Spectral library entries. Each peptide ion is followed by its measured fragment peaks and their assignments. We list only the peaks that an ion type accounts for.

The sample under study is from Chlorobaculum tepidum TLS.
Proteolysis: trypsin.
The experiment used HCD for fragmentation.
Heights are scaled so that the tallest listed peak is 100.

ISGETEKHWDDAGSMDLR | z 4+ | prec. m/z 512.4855
201.123 14 b2, 230.150 8 a3, 240.134 6 b3-H2O, 267.639 5 y4²⁺, 271.177 5 y2-NH3,
274.103 9 SGE internal, 288.203 100 y2, 403.230 38 y3, 534.270 22 y4, 621.300 11 y5,
660.313 5 y6-H2O, 678.324 18 y6, 749.361 7 y7, 822.365 4 y14-NH3²⁺, 864.389 7 y8,
961.409 4 y9-H2O, 979.412 10 y9, 1165.500 6 y10
Confidence: very high, 99%

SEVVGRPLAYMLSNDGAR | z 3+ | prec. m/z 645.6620
189.087 9 a2, 217.082 13 b2, 287.099 100 NDG internal, 303.178 10 y3, 316.151 4 b3,
358.173 37 y7-NH3²⁺, 454.230 6 b5-H2O, 532.248 3 y5, 593.303 7 b11-H2O²⁺, 619.279 13 y6,
732.363 9 y7, 760.885 10 y14²⁺, 810.418 11 y15²⁺, 820.473 4 b8-H2O, 859.953 15 y16²⁺,
863.403 4 y8, 881.522 2 a9, 909.513 6 b9, 1044.583 3 a10, 1072.577 7 b10,
1175.621 3 a11, 1203.614 4 b11, 1307.638 4 y12
Confidence: very high, 99%

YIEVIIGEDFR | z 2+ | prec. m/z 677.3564
201.123 22 EV-CO internal, 213.160 7 VI internal, 215.139 5 IE-CO internal, 229.118 11 EV internal, 243.134 8 IE internal,
249.159 100 a2, 277.155 44 b2, 322.187 74 y2, 342.203 12 IEV internal, 406.197 31 b3,
477.270 6 a4, 505.265 10 b4, 623.278 31 y5, 736.362 41 y6, 849.446 53 y7,
948.516 26 y8, 1077.557 43 y9
Confidence: very high, 99%

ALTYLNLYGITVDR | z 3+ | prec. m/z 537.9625
185.128 19 b2, 215.139 5 LT internal, 228.134 7 LN internal, 237.123 29 y4-NH3²⁺, 265.118 14 TY internal,
268.166 9 b3-H2O, 272.159 5 GIT internal, 273.119 7 y2-NH3, 286.177 5 b3, 290.147 7 y2,
378.203 5 LTY internal, 389.215 17 y3, 391.198 10 YLN internal, 431.228 5 b4-H2O, 473.237 6 y4-NH3,
490.262 66 y4, 603.346 15 y5, 658.356 9 b6-H2O, 660.368 100 y6, 676.365 7 b6,
771.445 6 b7-H2O, 789.451 7 b7, 823.432 40 y7, 936.514 12 y8, 1050.558 15 y9
Confidence: very high, 99%

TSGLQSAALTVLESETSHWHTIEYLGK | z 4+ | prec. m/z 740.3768
186.124 30 y2-H2O, 189.087 61 b2, 204.134 100 y2, 228.098 49 b3-H2O, 230.114 23 SAA internal,
246.108 46 b3, 317.219 53 y3, 331.198 22 a4, 359.193 25 b4, 461.203 77 HWH internal,
480.281 35 y4, 562.250 32 HWHT internal, 609.326 29 y5, 698.348 30 b8-H2O, 716.357 38 b8,
823.461 28 y7, 844.407 63 y14²⁺, 899.921 42 y15-H2O²⁺, 908.929 57 y15²⁺, 909.429 82 y15²⁺ isotope,
912.477 27 b10-H2O, 960.516 59 y8, 965.471 97 y16²⁺, 1015.002 39 y17²⁺, 1065.527 38 y18²⁺,
1066.031 58 y18²⁺ isotope, 1146.596 60 y9, 1370.687 23 y11
Confidence: very high, 99%

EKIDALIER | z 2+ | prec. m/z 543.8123
240.134 79 b2-H2O, 258.145 8 b2, 300.156 14 IDA internal, 304.162 11 y2, 353.218 18 b3-H2O,
371.229 14 b3, 417.246 15 y3, 479.290 8 y8²⁺, 530.330 14 y4, 534.806 12 precursor-H2O²⁺,
539.282 10 b5-H2O, 601.367 56 y5, 716.393 100 y6, 829.477 92 y7
Confidence: very high, 99%